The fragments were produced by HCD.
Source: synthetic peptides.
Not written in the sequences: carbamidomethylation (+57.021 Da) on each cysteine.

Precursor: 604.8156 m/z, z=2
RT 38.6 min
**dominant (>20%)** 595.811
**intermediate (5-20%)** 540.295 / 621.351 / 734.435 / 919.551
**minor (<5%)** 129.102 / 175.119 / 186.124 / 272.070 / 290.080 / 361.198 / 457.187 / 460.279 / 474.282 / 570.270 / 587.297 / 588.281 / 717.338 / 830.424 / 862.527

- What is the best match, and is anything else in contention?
  ECGKLFIWR
ID confidence: 0.99

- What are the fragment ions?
  595.811 (precursor-H2O++) | 734.435 (y5+) | 621.351 (y4+) | 540.295 (y8++) | 919.551 (y7+) | 474.282 (y3+) | 361.198 (y2+) | 290.080 (b2+) | 570.270 (b5-H2O+) | 186.124 (GK internal) | 175.119 (y1+) | 460.279 (y7++) | 588.281 (b5+) | 717.338 (b6-H2O+) | 457.187 (b4-H2O+) | 830.424 (b7-H2O+) | 862.527 (y6+) | 272.070 (b2-H2O+)

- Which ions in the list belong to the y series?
  y1, y2, y3, y4, y5, y6, y7 and y8.